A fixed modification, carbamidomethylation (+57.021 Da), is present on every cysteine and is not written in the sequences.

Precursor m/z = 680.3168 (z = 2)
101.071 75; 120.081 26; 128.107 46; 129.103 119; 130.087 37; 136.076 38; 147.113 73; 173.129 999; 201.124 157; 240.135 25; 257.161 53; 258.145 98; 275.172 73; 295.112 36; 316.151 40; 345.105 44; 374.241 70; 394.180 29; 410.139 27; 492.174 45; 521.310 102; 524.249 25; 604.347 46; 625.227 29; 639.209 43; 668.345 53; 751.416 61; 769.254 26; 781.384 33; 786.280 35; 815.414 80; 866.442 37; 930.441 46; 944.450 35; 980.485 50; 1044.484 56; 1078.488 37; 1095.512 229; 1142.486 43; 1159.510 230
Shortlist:
* TVDNDFM(+15.99)FVQK [very strong, 99%]
Modified residues: oxidation on M7
Precursor error: +1.0 ppm
Explained intensity: 89%
Stretches of unproven order: T1-V2
Labelled peaks:
101.071 75 = imm(Q); 120.081 26 = imm(F); 128.107 46 = ?; 129.103 119 = y1-H2O; 130.087 37 = y1-NH3; 136.076 38 = ?; 147.113 73 = y1; 173.129 999 = a2; 201.124 157 = b2; 240.135 25 = ?; 257.161 53 = y2-H2O; 258.145 98 = y2-NH3; 275.172 73 = y2; 295.112 36 = internal FM(+15.99); 316.151 40 = b3; 345.105 44 = internal DND; 374.241 70 = y3; 394.180 29 = internal M(+15.99)FV; 410.139 27 = internal DFM(+15.99); 492.174 45 = internal DNDF; 521.310 102 = y4; 524.249 25 = ?; 604.347 46 = y5-CH4SO; 625.227 29 = ?; 639.209 43 = ?; 668.345 53 = y5; 751.416 61 = y6-CH4SO; 769.254 26 = ?; 781.384 33 = ?; 786.280 35 = ?; 815.414 80 = y6; 866.442 37 = y7-CH4SO; 930.441 46 = y7; 944.450 35 = ?; 980.485 50 = y8-CH4SO; 1044.484 56 = y8; 1078.488 37 = ?; 1095.512 229 = y9-CH4SO; 1142.486 43 = y9-NH3; 1159.510 230 = y9

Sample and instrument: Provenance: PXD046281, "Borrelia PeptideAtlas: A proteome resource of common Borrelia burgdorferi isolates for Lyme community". The sample comes from Borreliella burgdorferi. Sample conditions: run type: fraction series; strain: B31-5A4; extract: total proteome, high pH reversed-phase fractionation; fraction: fraction 11.